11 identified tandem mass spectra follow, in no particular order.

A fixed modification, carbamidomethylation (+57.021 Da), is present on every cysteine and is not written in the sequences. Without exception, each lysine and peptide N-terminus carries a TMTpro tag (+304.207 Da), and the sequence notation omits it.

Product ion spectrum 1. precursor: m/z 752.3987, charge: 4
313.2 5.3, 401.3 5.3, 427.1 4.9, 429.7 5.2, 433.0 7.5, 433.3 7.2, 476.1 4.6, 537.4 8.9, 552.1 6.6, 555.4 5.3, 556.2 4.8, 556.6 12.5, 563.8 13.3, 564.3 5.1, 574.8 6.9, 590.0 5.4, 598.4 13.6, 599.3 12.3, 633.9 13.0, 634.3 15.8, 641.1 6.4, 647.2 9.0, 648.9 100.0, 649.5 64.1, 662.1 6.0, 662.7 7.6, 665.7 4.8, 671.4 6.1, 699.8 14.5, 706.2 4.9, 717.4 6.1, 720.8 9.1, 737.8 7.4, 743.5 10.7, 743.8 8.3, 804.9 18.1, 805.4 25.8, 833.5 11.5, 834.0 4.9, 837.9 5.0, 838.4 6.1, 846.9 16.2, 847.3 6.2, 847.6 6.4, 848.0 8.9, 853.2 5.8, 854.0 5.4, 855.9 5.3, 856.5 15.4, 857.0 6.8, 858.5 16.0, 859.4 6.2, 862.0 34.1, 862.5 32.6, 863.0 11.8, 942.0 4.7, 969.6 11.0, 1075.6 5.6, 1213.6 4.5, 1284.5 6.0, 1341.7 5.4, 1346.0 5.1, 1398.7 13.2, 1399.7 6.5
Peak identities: 433.3 [y1-H2O]; 563.8 [b13++]; 633.9 [b15-H2O++]; 648.9 [y11++]; 671.4 [b16++]; 699.8 [b17++]; 720.8 [y3]; 805.4 [y14++]; 833.5 [y15++]; 846.9 [b20-H2O++]; 855.9 [b20++]; 858.5 [b9]; 859.4 [b9 isotope]; 862.0 [y16++]; 969.6 [y19++]; 1213.6 [b14]; 1284.5 [b15]; 1341.7 [b16]; 1398.7 [b17]; 1399.7 [b17 isotope]
Match: GGGGPGGGGPGGGSAGGPSQPPGGGGPGIRK (probable)
Intensity explained: 44%
Source protein: Far upstream element-binding protein 2 (KHSRP, Q92945)
Residues: 41-71

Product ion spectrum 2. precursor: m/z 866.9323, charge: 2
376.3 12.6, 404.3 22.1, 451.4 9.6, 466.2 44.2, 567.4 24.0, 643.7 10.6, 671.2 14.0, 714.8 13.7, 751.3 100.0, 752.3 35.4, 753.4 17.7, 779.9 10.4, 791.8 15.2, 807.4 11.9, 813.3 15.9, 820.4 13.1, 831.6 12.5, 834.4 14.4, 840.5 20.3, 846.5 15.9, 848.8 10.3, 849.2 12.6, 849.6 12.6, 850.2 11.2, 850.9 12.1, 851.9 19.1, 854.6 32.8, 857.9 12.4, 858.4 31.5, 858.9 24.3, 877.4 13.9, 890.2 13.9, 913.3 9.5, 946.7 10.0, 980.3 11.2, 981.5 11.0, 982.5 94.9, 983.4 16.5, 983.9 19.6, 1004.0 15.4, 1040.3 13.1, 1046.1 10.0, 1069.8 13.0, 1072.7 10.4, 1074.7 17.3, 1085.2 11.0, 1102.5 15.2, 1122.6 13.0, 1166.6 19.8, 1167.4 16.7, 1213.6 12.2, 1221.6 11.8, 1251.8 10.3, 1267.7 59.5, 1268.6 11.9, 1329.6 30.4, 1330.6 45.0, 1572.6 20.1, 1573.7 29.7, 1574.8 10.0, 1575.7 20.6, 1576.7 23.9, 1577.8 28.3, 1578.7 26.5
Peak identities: 376.3 [a1]; 404.3 [b1]; 466.2 [y3]; 567.4 [b2]; 751.3 [y6]; 752.3 [y6 isotope]; 858.4 [precursor-H2O++]; 982.5 [b5]; 983.4 [b5 isotope]; 1166.6 [y9]; 1167.4 [y9 isotope]; 1267.7 [b8]; 1268.6 [b8 isotope]; 1329.6 [y10]
Match: VYWNDGLDQYR (secure)
Intensity explained: 40%
Source protein: Bifunctional 3'-phosphoadenosine 5'-phosphosulfate synthase 1 (PAPSS1, O43252)
Residues: 387-397

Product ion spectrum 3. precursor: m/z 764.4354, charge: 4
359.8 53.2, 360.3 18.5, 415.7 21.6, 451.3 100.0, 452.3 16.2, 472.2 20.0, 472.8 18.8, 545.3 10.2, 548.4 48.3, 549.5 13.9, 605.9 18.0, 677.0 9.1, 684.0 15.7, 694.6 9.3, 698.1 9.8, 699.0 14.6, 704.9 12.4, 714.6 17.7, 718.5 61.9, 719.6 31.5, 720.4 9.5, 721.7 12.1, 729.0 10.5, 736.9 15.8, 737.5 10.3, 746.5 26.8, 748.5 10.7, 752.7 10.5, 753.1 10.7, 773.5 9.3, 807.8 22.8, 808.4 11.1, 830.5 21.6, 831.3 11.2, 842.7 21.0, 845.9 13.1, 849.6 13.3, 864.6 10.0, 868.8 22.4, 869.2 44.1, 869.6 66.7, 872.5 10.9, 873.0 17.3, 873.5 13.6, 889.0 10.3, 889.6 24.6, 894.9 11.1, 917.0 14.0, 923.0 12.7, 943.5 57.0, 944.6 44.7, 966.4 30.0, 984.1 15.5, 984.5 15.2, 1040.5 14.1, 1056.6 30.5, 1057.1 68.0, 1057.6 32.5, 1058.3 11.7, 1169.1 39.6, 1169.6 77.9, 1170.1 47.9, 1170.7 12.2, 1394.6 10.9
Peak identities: 359.8 [y4++]; 451.3 [y1]; 452.3 [y1 isotope]; 684.0 [b13++]; 718.5 [y4]; 719.6 [y4 isotope]; 773.5 [b6]; 830.5 [b7]; 831.3 [b7 isotope]; 849.6 [y5]; 894.9 [y14++]; 917.0 [b18-H2O++]; 923.0 [y15++]; 943.5 [b8]; 1040.5 [b9]; 1057.1 [y18++]; 1169.6 [b22++]; 1170.1 [y21++]
Match: GPTVGGGLPGIGVQGLEGNLQMPGIK (probable)
Intensity explained: 42%
Source protein: Neuroblast differentiation-associated protein AHNAK (AHNAK, Q09666)
Residues: 5473-5498

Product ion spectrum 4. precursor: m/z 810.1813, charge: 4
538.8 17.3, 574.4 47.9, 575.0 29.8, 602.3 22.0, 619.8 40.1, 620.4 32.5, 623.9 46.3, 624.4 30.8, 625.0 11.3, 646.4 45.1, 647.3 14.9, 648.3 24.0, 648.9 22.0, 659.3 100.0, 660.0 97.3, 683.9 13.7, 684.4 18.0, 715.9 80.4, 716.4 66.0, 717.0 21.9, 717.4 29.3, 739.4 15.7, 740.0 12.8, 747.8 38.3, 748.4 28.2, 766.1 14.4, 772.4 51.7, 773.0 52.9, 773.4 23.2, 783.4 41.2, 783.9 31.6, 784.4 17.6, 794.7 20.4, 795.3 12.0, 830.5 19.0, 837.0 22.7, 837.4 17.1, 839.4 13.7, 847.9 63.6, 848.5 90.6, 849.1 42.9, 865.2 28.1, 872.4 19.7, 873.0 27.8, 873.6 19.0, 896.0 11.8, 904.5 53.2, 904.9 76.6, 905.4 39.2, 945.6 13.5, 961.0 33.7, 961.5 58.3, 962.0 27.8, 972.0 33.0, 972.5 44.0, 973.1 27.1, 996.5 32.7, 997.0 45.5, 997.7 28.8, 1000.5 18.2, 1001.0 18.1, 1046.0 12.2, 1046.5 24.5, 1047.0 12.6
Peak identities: 602.3 [y6]; 646.4 [b3]; 647.3 [b3 isotope]; 683.9 [y14++]; 747.8 [y15++]; 783.4 [y16++]; 830.5 [y8 or b5]; 847.9 [y17++]; 872.4 [b14++]; 904.9 [y18++]; 945.6 [b6]; 961.5 [y19++]; 972.0 [b16++]; 997.0 [y20++]; 1000.5 [b17++]; 1046.0 [y21++]
Match: DLLPSDMAVALLEAQAGTGHIIDPATSAR (secure)
Intensity explained: 25%
Source protein: Plectin (PLEC, Q15149)
Residues: 3184-3212

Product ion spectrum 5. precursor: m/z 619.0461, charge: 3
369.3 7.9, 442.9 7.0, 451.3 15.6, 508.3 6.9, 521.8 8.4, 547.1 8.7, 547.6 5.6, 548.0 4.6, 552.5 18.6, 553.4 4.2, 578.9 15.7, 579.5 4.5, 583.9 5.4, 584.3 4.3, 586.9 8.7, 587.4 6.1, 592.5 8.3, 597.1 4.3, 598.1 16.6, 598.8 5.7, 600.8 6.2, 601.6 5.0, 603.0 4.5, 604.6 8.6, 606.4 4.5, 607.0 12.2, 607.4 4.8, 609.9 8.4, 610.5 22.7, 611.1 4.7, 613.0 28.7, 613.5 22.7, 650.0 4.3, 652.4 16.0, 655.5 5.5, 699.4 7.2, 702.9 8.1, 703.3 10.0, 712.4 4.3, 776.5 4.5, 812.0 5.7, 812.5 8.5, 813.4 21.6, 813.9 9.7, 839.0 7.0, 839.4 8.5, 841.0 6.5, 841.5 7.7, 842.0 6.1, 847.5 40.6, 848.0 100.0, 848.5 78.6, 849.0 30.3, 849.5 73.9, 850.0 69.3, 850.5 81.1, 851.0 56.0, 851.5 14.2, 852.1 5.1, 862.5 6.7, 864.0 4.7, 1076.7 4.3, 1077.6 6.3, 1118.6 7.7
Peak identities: 451.3 [y1]; 521.8 [b4++]; 552.5 [y2]; 553.4 [y2 isotope]; 578.9 [b5++]; 613.0 [precursor-H2O+++]; 652.4 [b6++]; 699.4 [y3]; 703.3 [b7++]; 813.4 [y4]; 1118.6 [y7]
Match: KFGTNFTK (probable)
Intensity explained: 15%
Source protein: Thioredoxin domain-containing protein 9 (TXNDC9, O14530)
Residues: 201-208

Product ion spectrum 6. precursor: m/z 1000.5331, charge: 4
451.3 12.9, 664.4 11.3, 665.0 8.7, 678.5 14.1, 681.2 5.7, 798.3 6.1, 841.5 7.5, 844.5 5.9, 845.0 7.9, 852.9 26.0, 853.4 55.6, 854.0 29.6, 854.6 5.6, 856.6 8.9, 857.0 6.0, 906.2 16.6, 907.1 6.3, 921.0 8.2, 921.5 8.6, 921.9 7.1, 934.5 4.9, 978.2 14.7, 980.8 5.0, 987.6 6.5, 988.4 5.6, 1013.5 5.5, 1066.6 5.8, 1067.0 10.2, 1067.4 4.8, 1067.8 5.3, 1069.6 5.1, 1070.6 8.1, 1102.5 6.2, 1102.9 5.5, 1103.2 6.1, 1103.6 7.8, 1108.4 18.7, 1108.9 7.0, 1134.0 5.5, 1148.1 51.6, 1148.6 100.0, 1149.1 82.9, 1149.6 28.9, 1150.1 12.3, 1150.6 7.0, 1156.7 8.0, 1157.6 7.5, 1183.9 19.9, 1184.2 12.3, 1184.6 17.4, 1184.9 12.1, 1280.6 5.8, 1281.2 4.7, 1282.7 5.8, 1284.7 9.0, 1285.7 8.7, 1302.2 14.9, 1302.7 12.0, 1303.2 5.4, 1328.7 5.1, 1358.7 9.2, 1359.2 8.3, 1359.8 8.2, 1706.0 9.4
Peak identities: 451.3 [y1]; 664.4 [b7++]; 678.5 [y3]; 841.5 [y4]; 853.4 [y13++]; 856.6 [b11++]; 921.5 [b12++]; 934.5 [y14++]; 1013.5 [b3]; 1067.0 [b14++]; 1069.6 [y7]; 1148.6 [b15++]; 1156.7 [y8]; 1284.7 [y9]; 1285.7 [y9 isotope]
Match: KYLAGADPSTVEMCYPPIIQSGGNYNLK (probable)
Intensity explained: 31%
Source protein: FACT complex subunit SPT16 (SUPT16H, Q9Y5B9)
Residues: 229-256

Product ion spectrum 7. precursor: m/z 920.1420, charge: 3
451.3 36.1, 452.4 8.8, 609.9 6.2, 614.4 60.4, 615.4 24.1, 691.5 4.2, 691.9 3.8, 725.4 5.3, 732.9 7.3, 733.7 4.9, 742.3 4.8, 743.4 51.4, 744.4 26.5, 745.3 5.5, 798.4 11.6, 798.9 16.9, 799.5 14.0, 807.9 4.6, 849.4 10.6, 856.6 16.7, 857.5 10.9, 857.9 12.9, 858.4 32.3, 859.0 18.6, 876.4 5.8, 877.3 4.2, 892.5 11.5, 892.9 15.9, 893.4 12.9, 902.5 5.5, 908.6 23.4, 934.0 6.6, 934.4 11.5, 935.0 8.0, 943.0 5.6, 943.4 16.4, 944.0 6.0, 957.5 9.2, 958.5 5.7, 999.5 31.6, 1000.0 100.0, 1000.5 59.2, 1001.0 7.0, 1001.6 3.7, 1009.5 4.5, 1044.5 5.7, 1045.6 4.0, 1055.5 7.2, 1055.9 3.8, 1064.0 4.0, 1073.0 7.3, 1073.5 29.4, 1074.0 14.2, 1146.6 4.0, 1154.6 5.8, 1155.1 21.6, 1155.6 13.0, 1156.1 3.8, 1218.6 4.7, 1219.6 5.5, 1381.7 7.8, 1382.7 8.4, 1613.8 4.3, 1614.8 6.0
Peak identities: 451.3 [y1]; 452.4 [y1 isotope]; 614.4 [y2]; 615.4 [y2 isotope]; 691.5 [b9++]; 725.4 [y3-H2O]; 732.9 [b10-H2O++]; 743.4 [y3]; 744.4 [y3 isotope]; 798.4 [b11-H2O++]; 856.6 [y4]; 857.5 [y4 isotope]; 857.9 [b12++]; 876.4 [b5]; 877.3 [b5 isotope]; 892.5 [b13-H2O++]; 943.0 [b14-H2O++]; 957.5 [y5]; 958.5 [y5 isotope]; 1000.0 [b15-H2O++]; 1044.5 [y6]; 1045.6 [y6 isotope]; 1073.5 [b16++]; 1218.6 [b8]; 1381.7 [b9]; 1382.7 [b9 isotope]; 1613.8 [b11]
Match: EMDPVTQLYTMTSTLEYK (secure)
Intensity explained: 53%
Source protein: CD166 antigen (ALCAM, Q13740)
Residues: 191-208

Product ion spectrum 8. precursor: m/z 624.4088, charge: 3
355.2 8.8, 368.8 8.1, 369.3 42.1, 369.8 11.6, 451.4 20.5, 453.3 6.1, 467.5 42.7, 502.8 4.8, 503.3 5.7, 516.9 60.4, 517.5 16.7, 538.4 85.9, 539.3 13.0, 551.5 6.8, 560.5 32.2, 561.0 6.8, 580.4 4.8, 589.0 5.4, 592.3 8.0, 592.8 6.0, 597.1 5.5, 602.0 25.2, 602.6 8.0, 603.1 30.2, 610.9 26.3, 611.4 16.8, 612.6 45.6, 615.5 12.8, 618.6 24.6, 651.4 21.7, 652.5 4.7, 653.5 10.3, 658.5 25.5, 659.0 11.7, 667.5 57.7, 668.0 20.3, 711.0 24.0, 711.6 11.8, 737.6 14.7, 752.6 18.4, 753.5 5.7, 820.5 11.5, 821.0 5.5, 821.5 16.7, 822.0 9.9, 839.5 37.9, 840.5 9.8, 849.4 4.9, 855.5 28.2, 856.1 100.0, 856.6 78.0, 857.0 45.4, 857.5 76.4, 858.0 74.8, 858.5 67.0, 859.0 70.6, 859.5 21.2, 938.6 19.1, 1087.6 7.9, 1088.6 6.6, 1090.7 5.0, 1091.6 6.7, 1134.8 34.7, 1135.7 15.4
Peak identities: 369.3 [b1++]; 451.4 [y1]; 467.5 [b3++]; 516.9 [b4++]; 538.4 [y2]; 539.3 [y2 isotope]; 551.5 [b5-H2O++]; 560.5 [b5++]; 602.0 [b6-H2O++]; 610.9 [b6++]; 618.6 [precursor-H2O+++]; 651.4 [y3]; 652.5 [y3 isotope]; 658.5 [b7-H2O++]; 667.5 [b7++]; 711.0 [b8++]; 737.6 [b1]; 752.6 [y4]; 753.5 [y4 isotope]; 839.5 [y5]; 840.5 [y5 isotope]; 938.6 [y6]; 1134.8 [y8]; 1135.7 [y8 isotope]
Match: KPVVSTISK (secure)
Intensity explained: 43%
Source protein: Cystine/glutamate transporter (SLC7A11, Q9UPY5)
Residues: 4-12

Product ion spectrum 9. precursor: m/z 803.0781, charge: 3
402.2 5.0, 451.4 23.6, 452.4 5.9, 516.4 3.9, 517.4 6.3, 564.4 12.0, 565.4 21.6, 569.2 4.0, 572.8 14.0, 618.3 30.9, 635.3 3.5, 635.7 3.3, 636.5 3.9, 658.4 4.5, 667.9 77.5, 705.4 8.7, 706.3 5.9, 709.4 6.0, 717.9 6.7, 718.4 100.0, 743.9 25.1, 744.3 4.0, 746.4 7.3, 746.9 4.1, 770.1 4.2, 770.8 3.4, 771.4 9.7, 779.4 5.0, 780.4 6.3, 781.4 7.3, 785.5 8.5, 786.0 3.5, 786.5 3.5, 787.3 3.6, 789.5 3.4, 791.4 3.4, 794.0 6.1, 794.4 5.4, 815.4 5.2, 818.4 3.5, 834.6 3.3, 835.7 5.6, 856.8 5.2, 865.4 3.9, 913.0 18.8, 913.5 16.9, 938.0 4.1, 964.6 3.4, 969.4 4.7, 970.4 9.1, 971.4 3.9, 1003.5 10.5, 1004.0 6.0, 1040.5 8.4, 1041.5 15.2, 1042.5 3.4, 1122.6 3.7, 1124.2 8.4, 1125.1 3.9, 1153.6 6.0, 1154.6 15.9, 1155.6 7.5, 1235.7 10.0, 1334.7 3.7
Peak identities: 402.2 [y3]; 565.4 [y4]; 658.4 [b9++]; 780.4 [b4]; 913.0 [b14-H2O++]; 964.6 [y8]; 1003.5 [b15++]
Match: LCDSLTSFSQNATLYLNR (probable)
Intensity explained: 11%
Source protein: Gem-associated protein 4 (GEMIN4, P57678)
Residues: 348-365

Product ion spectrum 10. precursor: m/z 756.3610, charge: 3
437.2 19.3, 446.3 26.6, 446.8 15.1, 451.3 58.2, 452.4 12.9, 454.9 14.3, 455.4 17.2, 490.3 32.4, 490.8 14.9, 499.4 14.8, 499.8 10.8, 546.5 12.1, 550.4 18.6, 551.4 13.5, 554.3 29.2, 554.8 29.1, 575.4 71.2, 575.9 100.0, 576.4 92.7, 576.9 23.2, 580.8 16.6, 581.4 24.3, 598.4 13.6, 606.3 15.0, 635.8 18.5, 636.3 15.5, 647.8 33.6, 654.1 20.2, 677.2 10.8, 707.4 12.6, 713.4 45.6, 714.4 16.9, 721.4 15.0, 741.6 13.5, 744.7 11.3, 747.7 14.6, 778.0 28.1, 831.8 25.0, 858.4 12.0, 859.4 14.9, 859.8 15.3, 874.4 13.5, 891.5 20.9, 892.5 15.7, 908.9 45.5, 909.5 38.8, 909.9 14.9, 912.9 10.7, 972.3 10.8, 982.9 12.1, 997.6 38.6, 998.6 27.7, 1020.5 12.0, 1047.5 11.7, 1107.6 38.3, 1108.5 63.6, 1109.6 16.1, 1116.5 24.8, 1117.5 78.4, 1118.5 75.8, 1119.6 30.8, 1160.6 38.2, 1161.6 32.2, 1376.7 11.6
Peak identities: 554.3 [y9++]; 606.3 [y5]; 635.8 [y10++]; 677.2 [y6]; 831.8 [b11++]; 859.8 [b12++]; 997.6 [b6]; 998.6 [b6 isotope]; 1107.6 [y9]; 1160.6 [b7]; 1161.6 [b7 isotope]
Match: EIDYTAYPWFAGNMER (probable)
Intensity explained: 17%
Source protein: Guanine nucleotide exchange factor VAV2 (VAV2, P52735)
Residues: 665-680

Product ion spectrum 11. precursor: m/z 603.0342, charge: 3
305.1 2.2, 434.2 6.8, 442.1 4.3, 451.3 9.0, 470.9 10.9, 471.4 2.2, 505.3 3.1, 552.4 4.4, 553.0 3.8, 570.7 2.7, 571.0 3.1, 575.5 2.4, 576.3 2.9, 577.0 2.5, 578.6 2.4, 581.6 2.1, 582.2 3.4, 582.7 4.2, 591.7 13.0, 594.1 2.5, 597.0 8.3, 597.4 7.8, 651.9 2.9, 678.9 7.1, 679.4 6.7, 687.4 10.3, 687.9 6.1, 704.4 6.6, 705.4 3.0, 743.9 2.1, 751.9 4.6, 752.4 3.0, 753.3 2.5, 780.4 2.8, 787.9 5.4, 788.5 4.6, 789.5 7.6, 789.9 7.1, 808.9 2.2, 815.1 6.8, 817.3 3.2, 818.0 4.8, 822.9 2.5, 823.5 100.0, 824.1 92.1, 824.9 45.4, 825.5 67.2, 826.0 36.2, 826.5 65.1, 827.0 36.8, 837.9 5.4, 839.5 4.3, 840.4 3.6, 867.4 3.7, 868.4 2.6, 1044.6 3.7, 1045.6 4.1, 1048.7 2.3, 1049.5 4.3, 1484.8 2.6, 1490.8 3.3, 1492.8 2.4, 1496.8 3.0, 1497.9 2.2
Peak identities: 451.3 [y1]; 470.9 [y3++]; 505.3 [b2]; 552.4 [y4++]; 576.3 [b3]; 597.0 [precursor-H2O+++]; 651.9 [y6++]; 687.4 [y7++]; 704.4 [b4]; 705.4 [b4 isotope]; 867.4 [b5]; 868.4 [b5 isotope]
Match: EAAQYGKK (probable)
Intensity explained: 10%
Source protein: Thioredoxin reductase 1, cytoplasmic (TXNRD1, Q16881)
Residues: 180-187

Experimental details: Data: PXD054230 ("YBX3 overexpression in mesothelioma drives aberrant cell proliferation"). The material is from Homo sapiens. Experimental condition: material: cultured cells; mixed conditions: mesothelioma patient-derived cell lines 7T, 8T, 13T and healthy primary control cells. Digestion protease: trypsin. The measurements used Orbitrap Fusion Lumos as the mass spectrometer and CID for fragmentation. The fragment scans are low resolution (about ±0.5 m/z).